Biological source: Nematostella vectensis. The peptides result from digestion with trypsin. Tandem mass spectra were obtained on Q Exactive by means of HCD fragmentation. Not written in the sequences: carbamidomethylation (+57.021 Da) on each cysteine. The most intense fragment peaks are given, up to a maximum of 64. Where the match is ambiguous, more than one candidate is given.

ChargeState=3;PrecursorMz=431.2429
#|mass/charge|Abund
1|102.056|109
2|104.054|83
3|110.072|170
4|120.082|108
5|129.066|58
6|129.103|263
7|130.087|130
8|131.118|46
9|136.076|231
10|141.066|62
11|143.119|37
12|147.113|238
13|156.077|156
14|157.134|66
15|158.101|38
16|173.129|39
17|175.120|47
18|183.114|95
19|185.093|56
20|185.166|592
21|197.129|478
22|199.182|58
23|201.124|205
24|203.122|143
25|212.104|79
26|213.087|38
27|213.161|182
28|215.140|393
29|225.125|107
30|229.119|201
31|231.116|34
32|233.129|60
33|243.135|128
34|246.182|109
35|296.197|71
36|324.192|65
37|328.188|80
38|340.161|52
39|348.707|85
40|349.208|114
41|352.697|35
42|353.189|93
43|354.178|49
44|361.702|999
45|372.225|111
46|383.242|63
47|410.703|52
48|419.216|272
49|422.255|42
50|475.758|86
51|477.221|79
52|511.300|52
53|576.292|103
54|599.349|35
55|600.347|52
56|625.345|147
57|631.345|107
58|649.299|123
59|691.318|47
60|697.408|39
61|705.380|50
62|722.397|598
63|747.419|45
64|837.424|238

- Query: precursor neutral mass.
  With 1.00728 as the proton mass, (m/z − 1.00728) × 3 = 1290.707 Da.

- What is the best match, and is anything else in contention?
  ELVIDPNQHVK
Probability: 99%

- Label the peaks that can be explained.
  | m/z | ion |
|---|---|
| 361.70 | y6^2+ |
| 722.40 | y6 |
| 185.17 | int LV-CO |
| 215.14 | a2 |
| 419.22 | y7^2+ |
| 129.10 | y1-H2O |
| 147.11 | y1 |
| 837.42 | y7 |
| 201.12 | int ID-CO |
| 229.12 | int ID |
| 213.16 | int LV |
| 110.07 | imm H |
| 625.35 | y5 |
| 130.09 | y1-NH3 |
| 243.14 | b2 |
| 102.06 | a1 |
| 246.18 | y2 |
| 225.13 | b2-H2O |
| 576.29 | int PNQHV |
| 353.19 | y6-NH3^2+ |
| 475.76 | y8^2+ |
| 328.19 | int VID |
| 477.22 | int PNQH |
| 212.10 | int PN |
| 324.19 | b3-H2O |
| 383.24 | y3 |
| 185.09 | int DP-CO |
| 410.70 | y7-NH3^2+ |
| 340.16 | int PNQ |
| 511.30 | y4 |
| 213.09 | int DP |

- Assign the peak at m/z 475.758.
  What appears at m/z 475.758 is y8^2+, namely the last 8 residues (IDPNQHVK), charge 2+.

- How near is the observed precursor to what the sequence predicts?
  Error +10.6 ppm vs. calculated m/z 431.2383.